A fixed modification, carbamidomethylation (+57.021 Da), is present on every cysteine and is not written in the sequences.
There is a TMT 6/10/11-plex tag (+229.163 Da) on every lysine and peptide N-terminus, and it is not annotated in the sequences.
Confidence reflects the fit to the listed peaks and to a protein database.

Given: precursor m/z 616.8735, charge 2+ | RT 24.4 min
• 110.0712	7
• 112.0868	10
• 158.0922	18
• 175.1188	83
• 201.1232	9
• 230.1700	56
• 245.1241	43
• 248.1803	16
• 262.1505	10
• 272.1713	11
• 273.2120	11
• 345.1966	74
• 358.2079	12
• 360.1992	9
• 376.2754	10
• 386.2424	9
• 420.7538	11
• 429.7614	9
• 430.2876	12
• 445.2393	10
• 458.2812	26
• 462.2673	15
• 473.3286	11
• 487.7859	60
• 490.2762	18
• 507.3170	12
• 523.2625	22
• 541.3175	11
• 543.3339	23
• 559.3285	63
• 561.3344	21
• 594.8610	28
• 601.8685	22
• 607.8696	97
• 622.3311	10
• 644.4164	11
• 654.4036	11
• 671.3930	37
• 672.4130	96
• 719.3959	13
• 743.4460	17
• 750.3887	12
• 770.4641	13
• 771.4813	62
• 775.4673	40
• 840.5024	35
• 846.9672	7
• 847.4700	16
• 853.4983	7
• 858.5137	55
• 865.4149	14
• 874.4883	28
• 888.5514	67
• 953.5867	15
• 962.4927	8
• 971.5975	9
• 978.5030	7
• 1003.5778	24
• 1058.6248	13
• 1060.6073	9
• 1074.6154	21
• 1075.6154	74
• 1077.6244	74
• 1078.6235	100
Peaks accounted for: 175.1188 (y1+), 262.1505 (y2+), 462.2673 (y4+), 561.3344 (y5+), 775.4673 (y7+), 888.5514 (y8+), 345.1966 (b1+), 458.2812 (b2+), 559.3285 (b3+), 672.4130 (b4+), 771.4813 (b5+), 858.5137 (b6+), 971.5975 (b7+), 1058.6248 (b8+), 158.0922 (y1-NH3+), 245.1241 (y2-NH3+), 358.2079 (y3-NH3+), 445.2393 (y4-NH3+), 541.3175 (b3-H2O+), 654.4036 (b4-H2O+), 840.5024 (b6-H2O+), 953.5867 (b7-H2O+), 430.2876 (a2+), 644.4164 (a4+), 607.8696 (prec-H2O++), 201.1232 (internal SL), 112.0868 (R-NH3 immonium), 230.1700 (intact tag)
Leading candidate: DLTIVSLSR (0.99)
PTMs: only the fixed ones | Calculated monoisotopic mass: 1231.7339 Da | Cleavages seen: 8 of 8 | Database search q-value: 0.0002 | Species: Chaetomium thermophilum | Neutral mass: 1231.732 Da | Order not shown by the fragments: none

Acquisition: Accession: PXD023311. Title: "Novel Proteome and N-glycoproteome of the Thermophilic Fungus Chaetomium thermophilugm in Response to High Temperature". The sample was obtained from Thermochaetoides thermophila. Recorded for this sample: strain: CGMCC 3.17990; material: mycelium; medium: CCM medium; time: 3 days growth; temperature: 30, 50 and 55 °C mixed in one TMT set; fraction: 15. Protease: trypsin. Spectra were recorded on Q Exactive Plus using HCD fragmentation.